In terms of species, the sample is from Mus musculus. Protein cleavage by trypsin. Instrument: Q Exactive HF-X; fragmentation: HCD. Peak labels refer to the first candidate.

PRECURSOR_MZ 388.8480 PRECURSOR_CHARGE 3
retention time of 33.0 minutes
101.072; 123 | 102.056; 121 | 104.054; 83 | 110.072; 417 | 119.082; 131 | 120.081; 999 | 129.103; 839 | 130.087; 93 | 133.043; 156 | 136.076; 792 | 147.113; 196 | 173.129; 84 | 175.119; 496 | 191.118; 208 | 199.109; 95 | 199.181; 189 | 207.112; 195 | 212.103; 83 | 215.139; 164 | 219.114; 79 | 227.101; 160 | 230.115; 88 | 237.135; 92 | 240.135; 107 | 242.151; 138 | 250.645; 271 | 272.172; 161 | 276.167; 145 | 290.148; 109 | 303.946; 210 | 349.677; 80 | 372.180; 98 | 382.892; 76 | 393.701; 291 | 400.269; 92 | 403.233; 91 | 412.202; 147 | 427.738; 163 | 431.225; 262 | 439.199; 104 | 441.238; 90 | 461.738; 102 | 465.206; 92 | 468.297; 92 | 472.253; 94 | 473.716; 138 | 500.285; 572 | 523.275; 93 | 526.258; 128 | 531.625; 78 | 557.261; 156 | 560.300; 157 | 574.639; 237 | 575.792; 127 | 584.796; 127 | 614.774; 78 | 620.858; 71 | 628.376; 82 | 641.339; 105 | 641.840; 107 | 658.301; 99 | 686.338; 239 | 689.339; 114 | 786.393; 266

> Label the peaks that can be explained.
imm(E) 102.056 | imm(F) 120.081 | imm(C(cam)) 133.043 | y1 175.119 | a2 191.118 | b2 219.114 | y6++ 393.701 | y3 400.269 | y7-NH3++ 465.206 | y7++ 473.716 | y4 560.300 | y5 689.339 | y6 786.393

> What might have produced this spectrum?
FAC[+57.0215]PEC[+57.0215]PKR
Confidence: 99%

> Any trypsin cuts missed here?
Total missed: 1 (after K8).

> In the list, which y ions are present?
y1, y3, y4, y5, y6 and y7.